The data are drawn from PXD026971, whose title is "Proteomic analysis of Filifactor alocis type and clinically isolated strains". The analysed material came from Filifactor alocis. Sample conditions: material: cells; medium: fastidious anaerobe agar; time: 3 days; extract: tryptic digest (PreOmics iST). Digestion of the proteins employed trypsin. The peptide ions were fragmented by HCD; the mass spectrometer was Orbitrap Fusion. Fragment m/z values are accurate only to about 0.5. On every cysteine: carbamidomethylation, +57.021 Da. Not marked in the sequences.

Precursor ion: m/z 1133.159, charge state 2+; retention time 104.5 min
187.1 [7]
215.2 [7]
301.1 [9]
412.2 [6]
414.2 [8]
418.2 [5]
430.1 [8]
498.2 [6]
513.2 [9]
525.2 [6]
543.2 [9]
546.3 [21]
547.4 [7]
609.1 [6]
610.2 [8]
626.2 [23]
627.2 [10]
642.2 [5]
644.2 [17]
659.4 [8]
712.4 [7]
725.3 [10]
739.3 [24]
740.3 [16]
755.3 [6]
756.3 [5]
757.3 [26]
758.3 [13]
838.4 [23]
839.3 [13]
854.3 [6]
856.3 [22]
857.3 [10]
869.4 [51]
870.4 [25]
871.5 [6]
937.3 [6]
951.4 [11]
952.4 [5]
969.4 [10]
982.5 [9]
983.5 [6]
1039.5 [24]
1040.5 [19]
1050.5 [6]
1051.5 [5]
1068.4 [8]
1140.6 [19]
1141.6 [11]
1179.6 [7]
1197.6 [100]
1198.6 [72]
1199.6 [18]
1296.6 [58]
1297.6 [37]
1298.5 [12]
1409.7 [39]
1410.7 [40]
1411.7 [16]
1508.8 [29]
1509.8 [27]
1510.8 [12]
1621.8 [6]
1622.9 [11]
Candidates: {"TIEDGQIVIVGTGLPLIGASLAK": "confident"}
Cleavages seen: 13 of 22
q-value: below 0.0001
Order not shown by the fragments: T1-I2, E3-Q6, P15-L16, G18-A19, S20-K23
Explained peaks:
- 418.2: y4
- 546.3: y6
- 659.4: y7
- 869.4: y9
- 982.5: y10
- 1039.5: y11
- 1140.6: y12
- 1197.6: y13
- 1296.6: y14
- 1409.7: y15
- 1508.8: y16
- 1621.8: y17
- 215.2: b2
- 644.2: b6
- 757.3: b7
- 856.3: b8
- 969.4: b9
- 1068.4: b10
- 642.2: y7-NH3
- 1179.6: y13-H2O
- 498.2: b5-H2O
- 626.2: b6-H2O
- 739.3: b7-H2O
- 838.4: b8-H2O
- 951.4: b9-H2O
- 1050.5: b10-H2O
- 187.1: a2
- 547.4: y6 isotope
- 758.3: b7 isotope
- 857.3: b8 isotope
- 870.4: y9 isotope
- 983.5: y10 isotope
- 1040.5: y11 isotope
- 1141.6: y12 isotope
- 1198.6: y13 isotope
- 1297.6: y14 isotope
- 1410.7: y15 isotope
- 1509.8: y16 isotope